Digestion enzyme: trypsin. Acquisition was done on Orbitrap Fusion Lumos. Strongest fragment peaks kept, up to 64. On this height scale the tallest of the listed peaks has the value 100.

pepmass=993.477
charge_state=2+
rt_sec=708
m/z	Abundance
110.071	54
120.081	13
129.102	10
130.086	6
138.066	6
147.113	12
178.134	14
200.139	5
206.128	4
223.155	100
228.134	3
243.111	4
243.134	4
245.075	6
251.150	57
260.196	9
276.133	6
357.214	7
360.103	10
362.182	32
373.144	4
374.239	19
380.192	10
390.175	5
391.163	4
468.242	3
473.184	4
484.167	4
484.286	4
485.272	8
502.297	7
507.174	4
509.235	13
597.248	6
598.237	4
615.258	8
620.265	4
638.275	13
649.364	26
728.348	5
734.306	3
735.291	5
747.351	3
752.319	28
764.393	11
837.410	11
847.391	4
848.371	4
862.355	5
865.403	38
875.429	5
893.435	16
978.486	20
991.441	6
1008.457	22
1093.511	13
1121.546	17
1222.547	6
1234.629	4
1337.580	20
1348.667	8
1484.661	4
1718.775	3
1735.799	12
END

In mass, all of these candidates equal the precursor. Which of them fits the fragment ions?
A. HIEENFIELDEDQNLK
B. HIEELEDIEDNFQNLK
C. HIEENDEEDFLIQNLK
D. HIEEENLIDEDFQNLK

Answer: D

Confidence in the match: very high, 99%
Assignments: 110.071 = imm H, 120.081 = imm F, 129.102 = y1-H2O, 130.086 = y1-NH3, 147.113 = y1, 200.139 = int. NL-CO, 223.155 = a2, 228.134 = int. NL, 243.134 = int. IE, 245.075 = int. DE, 251.150 = b2, 260.196 = y2, 276.133 = int. FQ, 357.214 = y3-NH3, 360.103 = int. DED, 362.182 = b3-H2O, 374.239 = y3, 380.192 = b3, 390.175 = int. FQN, 391.163 = int. DFQ, 473.184 = int. IDED, 484.286 = y4-H2O, 485.272 = y4-NH3, 502.297 = y4, 507.174 = int. DEDF, 509.235 = b4, 620.265 = b5-H2O, 638.275 = b5, 649.364 = y5, 734.306 = b6-H2O, 735.291 = b6-NH3, 752.319 = b6, 764.393 = y6, 837.410 = a7, 847.391 = b7-H2O, 848.371 = b7-NH3, 865.403 = b7, 875.429 = y7-H2O, 893.435 = y7, 978.486 = b8, 991.441 = y8-NH3, 1008.457 = y8, 1093.511 = b9, 1121.546 = y9, 1222.547 = b10, 1234.629 = y10, 1337.580 = b11, 1348.667 = y11, 1484.661 = b12, 1718.775 = y14-NH3, 1735.799 = y14